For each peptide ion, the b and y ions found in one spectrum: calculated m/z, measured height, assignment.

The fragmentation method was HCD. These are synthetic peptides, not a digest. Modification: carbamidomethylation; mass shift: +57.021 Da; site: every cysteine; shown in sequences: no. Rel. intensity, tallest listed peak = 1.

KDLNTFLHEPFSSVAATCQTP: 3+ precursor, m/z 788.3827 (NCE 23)
• m/z 116.071 | rel 1.00 | assignment y1
• m/z 217.118 | rel 0.42 | assignment y2
• m/z 244.129 | rel 0.02 | assignment b2
• m/z 345.177 | rel 0.05 | assignment y3
• m/z 485.261 | rel 0.04 | assignment b8 2+
• m/z 505.208 | rel 0.04 | assignment y4
• m/z 549.783 | rel 0.22 | assignment b9 2+
• m/z 572.304 | rel 0.04 | assignment b5
• m/z 671.843 | rel 0.04 | assignment b11 2+
• m/z 715.359 | rel 0.05 | assignment b12 2+
• m/z 758.875 | rel 0.05 | assignment b13 2+
• m/z 808.409 | rel 0.31 | assignment b14 2+
• m/z 843.928 | rel 0.38 | assignment b15 2+
• m/z 879.446 | rel 0.56 | assignment b16 2+
• m/z 929.970 | rel 0.44 | assignment b17 2+
• m/z 969.515 | rel 0.05 | assignment b8
• m/z 1009.986 | rel 0.24 | assignment b18 2+
• m/z 1060.510 | rel 0.05 | assignment y19 2+
• m/z 1074.015 | rel 0.45 | assignment b19 2+
• m/z 1098.558 | rel 0.09 | assignment b9
• m/z 1124.539 | rel 0.80 | assignment b20 2+

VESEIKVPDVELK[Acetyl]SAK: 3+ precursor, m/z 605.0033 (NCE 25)
• m/z 229.118 | rel 0.25 | assignment b2
• m/z 305.182 | rel 0.02 | assignment y3
• m/z 316.150 | rel 0.02 | assignment b3
• m/z 408.745 | rel 0.01 | assignment y7 2+
• m/z 475.287 | rel 0.03 | assignment y4
• m/z 499.264 | rel 0.02 | assignment b9 2+
• m/z 514.785 | rel 0.10 | assignment y9 2+
• m/z 564.319 | rel 0.02 | assignment y10 2+
• m/z 588.372 | rel 0.05 | assignment y5
• m/z 613.319 | rel 0.01 | assignment b11 2+
• m/z 628.366 | rel 0.05 | assignment y11 2+
• m/z 684.909 | rel 0.08 | assignment y12 2+
• m/z 686.372 | rel 0.02 | assignment b6
• m/z 717.414 | rel 0.06 | assignment y6
• m/z 749.430 | rel 0.04 | assignment y13 2+
• m/z 785.440 | rel 0.05 | assignment b7
• m/z 792.946 | rel 1.00 | assignment y14 2+
• m/z 816.483 | rel 0.02 | assignment y7
• m/z 857.467 | rel 0.20 | assignment y15 2+
• m/z 931.509 | rel 0.01 | assignment y8
• m/z 997.520 | rel 0.03 | assignment b9
• m/z 1028.562 | rel 0.16 | assignment y9
• m/z 1127.631 | rel 0.03 | assignment y10

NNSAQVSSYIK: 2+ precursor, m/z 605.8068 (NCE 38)
• m/z 147.113 | rel 0.55 | assignment y1
• m/z 229.093 | rel 1.00 | assignment b2
• m/z 260.197 | rel 0.54 | assignment y2
• m/z 299.166 | rel 0.09 | assignment y5 2+
• m/z 316.125 | rel 0.24 | assignment b3
• m/z 387.162 | rel 0.05 | assignment b4
• m/z 423.260 | rel 0.32 | assignment y3
• m/z 510.292 | rel 0.39 | assignment y4
• m/z 515.221 | rel 0.03 | assignment b5
• m/z 597.324 | rel 0.93 | assignment y5
• m/z 614.289 | rel 0.02 | assignment b6
• m/z 696.393 | rel 0.63 | assignment y6
• m/z 824.451 | rel 0.28 | assignment y7
• m/z 895.488 | rel 0.31 | assignment y8
• m/z 982.520 | rel 0.26 | assignment y9

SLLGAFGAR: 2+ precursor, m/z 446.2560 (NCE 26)
• m/z 175.119 | rel 0.03 | assignment y1
• m/z 201.123 | rel 0.47 | assignment b2
• m/z 303.178 | rel 0.08 | assignment y3
• m/z 314.207 | rel 0.05 | assignment b3
• m/z 346.198 | rel 0.10 | assignment y7 2+
• m/z 371.229 | rel 0.02 | assignment b4
• m/z 450.246 | rel 0.17 | assignment y4
• m/z 521.283 | rel 0.15 | assignment y5
• m/z 578.305 | rel 1.00 | assignment y6
• m/z 691.389 | rel 0.86 | assignment y7

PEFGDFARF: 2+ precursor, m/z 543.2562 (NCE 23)
• m/z 166.086 | rel 0.03 | assignment y1
• m/z 227.103 | rel 0.60 | assignment b2
• m/z 322.187 | rel 0.02 | assignment y2
• m/z 374.171 | rel 0.11 | assignment b3
• m/z 393.224 | rel 0.03 | assignment y3
• m/z 430.208 | rel 0.03 | assignment y7 2+
• m/z 460.717 | rel 0.07 | assignment b8 2+
• m/z 540.293 | rel 0.13 | assignment y4
• m/z 546.219 | rel 0.10 | assignment b5
• m/z 655.320 | rel 0.06 | assignment y5
• m/z 693.288 | rel 0.01 | assignment b6
• m/z 712.341 | rel 0.28 | assignment y6
• m/z 859.410 | rel 1.00 | assignment y7
• m/z 988.452 | rel 0.23 | assignment y8

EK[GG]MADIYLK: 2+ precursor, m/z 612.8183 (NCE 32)
• m/z 147.113 | rel 0.44 | assignment y1
• m/z 260.197 | rel 0.34 | assignment y2
• m/z 372.188 | rel 0.15 | assignment b2
• m/z 423.260 | rel 0.33 | assignment y3
• m/z 503.228 | rel 0.07 | assignment b3
• m/z 536.344 | rel 0.28 | assignment y4
• m/z 548.297 | rel 0.09 | assignment y8 2+
• m/z 651.371 | rel 0.22 | assignment y5
• m/z 722.408 | rel 0.49 | assignment y6
• m/z 802.376 | rel 0.05 | assignment b6
• m/z 853.449 | rel 1.00 | assignment y7
• m/z 965.440 | rel 0.06 | assignment b7